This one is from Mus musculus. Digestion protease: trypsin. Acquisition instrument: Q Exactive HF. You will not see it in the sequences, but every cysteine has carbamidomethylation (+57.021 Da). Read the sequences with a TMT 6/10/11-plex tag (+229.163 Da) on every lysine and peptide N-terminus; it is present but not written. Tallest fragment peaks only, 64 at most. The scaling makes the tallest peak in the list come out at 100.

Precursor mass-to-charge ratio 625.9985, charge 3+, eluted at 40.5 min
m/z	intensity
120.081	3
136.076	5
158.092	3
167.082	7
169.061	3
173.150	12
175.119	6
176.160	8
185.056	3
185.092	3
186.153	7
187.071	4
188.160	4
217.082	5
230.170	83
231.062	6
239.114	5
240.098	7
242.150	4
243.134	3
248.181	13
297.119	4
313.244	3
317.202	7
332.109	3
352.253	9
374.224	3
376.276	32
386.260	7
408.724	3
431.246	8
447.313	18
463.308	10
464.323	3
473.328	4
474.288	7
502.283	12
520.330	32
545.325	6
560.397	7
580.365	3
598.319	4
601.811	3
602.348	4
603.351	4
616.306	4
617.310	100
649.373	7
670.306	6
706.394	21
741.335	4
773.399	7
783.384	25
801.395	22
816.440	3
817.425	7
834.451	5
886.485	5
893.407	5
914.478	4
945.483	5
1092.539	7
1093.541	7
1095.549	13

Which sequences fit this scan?
  SGGADPSLQQGEGSK (prob. 99%)

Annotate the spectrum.
167.082 internal PS-H2O, 185.092 internal PS, 187.071 internal AD, 230.170 tag ion, 242.150 internal LQ, 317.202 b1, 374.224 b2, 376.276 y1, 408.724 y6-H2O 2+, 431.246 b3, 463.308 y2, 474.288 a4, 502.283 b4, 520.330 y3, 617.310 b5, 649.373 y4, 706.394 y5, 773.399 a7, 783.384 b7-H2O, 801.395 b7, 816.440 y6-H2O, 817.425 y6-NH3, 834.451 y6, 886.485 a8, 914.478 b8, 945.483 y7-NH3

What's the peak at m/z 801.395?
m/z 801.395 is labelled b7, which refers to the first 7 residues (SGGADPS), charge 1+.

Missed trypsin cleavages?
Zero missed sites.

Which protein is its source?
Signal recognition particle 19 kDa protein (Q8BZ07), residues 91 to 105; it is shared, with other genes numbering 1.